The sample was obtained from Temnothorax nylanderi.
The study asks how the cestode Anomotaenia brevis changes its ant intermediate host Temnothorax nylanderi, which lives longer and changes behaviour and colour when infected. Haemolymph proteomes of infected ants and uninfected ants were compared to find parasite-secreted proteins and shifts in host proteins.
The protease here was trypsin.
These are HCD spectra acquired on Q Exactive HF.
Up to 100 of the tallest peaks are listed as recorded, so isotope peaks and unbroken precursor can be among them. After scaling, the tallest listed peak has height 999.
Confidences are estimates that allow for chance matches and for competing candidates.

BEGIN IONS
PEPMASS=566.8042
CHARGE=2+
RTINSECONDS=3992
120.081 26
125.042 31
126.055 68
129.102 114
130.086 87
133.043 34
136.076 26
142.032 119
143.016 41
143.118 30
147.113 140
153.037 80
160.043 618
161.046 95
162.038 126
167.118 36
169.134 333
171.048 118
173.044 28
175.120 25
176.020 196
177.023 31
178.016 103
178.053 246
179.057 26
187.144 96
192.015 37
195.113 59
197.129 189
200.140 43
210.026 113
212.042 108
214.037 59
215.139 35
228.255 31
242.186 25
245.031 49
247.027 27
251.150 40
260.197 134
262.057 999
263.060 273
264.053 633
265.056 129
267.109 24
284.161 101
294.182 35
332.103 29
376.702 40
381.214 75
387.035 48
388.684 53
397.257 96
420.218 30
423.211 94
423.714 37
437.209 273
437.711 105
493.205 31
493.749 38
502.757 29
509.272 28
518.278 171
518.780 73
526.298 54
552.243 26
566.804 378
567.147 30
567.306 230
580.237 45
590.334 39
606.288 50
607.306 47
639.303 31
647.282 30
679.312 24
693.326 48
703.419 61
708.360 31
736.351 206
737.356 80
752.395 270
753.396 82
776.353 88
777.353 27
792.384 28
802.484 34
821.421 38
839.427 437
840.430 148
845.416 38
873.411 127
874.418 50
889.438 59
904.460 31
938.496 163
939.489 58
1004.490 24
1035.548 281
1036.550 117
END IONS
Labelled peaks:
| m/z | ion |
|---|---|
| 147.113 | y1 |
| 260.197 | y2 |
| 397.257 | y3 |
| 526.298 | y4 |
| 752.395 | y6 |
| 376.702 | y6²⁺ |
| 839.427 | y7 |
| 420.218 | y7²⁺ |
| 938.496 | y8 |
| 1035.548 | y9 |
| 518.278 | y9²⁺ |
| 195.113 | b2 |
| 294.182 | b3 |
| 381.214 | b4 |
| 607.306 | b6 |
| 736.351 | b7 |
| 873.411 | b8 |
| 437.209 | b8²⁺ |
| 493.749 | b9²⁺ |
| 129.102 | y1-H2O |
| 130.086 | y1-NH3 |
| 242.186 | y2-H2O |
| 509.272 | y4-NH3 |
| 821.421 | y7-H2O |
| 167.118 | a2 |
| 708.360 | a7 |
| 845.416 | a8 |
| 566.804 | prec²⁺ |
| 284.161 | internal PVS |
| 493.205 | internal PEEH |
| 606.288 | internal PEEHL |
| 639.303 | internal PVSPEE |
| 437.711 | b8²⁺ isotope |
| 518.780 | y9²⁺ isotope |
| 567.306 | prec²⁺ isotope |
| 737.356 | b7 isotope |
| 753.396 | y6 isotope |
| 840.430 | y7 isotope |
| 874.418 | b8 isotope |
| 1036.550 | y9 isotope |
Top candidate: PPVSPEEHLK - confident, 99%
Elemental formula: C51H81N13O16
Theoretical neutral mass: 1131.5924 Da
Mass error: +1.3 ppm
Share of listed intensity explained: 42%
Cleavages seen: 8 of 9
Specificity: one end was not made by the enzyme